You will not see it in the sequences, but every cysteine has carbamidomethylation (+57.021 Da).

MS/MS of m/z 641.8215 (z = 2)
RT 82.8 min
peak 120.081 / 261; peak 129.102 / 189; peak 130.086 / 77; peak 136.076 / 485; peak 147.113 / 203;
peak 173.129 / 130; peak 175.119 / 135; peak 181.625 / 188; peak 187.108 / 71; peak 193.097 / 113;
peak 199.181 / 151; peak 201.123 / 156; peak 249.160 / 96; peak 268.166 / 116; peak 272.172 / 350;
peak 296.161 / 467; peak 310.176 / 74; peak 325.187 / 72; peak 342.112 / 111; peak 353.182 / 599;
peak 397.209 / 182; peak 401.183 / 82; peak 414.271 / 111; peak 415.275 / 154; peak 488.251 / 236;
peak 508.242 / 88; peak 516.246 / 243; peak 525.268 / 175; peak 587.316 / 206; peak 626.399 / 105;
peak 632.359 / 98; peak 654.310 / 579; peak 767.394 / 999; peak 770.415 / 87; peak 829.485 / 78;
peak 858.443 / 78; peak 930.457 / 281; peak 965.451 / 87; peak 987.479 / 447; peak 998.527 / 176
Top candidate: (pyro)-QALGYLEQSYK - 0.99
Monoisotopic mass: 1281.6241 Da | Error: +3.4 ppm | Explained intensity: 65% | Backbone bonds with an ion: 8 of 10 | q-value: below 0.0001 | Residues the ladder does not order: Q1-L3
Fragment ions: 129.102 is y1-H2O, 130.086 is y1-NH3, 136.076 is immonium Y, 147.113 is y1, 268.166 is a3, 296.161 is b3, 310.176 is y2, 325.187 is a4, 353.182 is b4, 397.209 is y3, 488.251 is a5, 508.242 is y4-NH3, 516.246 is b5, 525.268 is y4, 654.310 is y5, 767.394 is y6, 930.457 is y7, 987.479 is y8

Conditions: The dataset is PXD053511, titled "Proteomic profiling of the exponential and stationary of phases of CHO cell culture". The analysed material came from Cricetulus griseus. Experimental condition: strain: CHO-K1GS (non-antibody producing); material: cell pellet; medium: CD FortiCHO with 4 mM L-glutamine; treatment: cycloheximide before harvest; dose: 100 µg/ml for 5 min; time: 96 h (exponential phase). The sample was digested using trypsin. Instrument = Orbitrap Eclipse; fragmentation = HCD.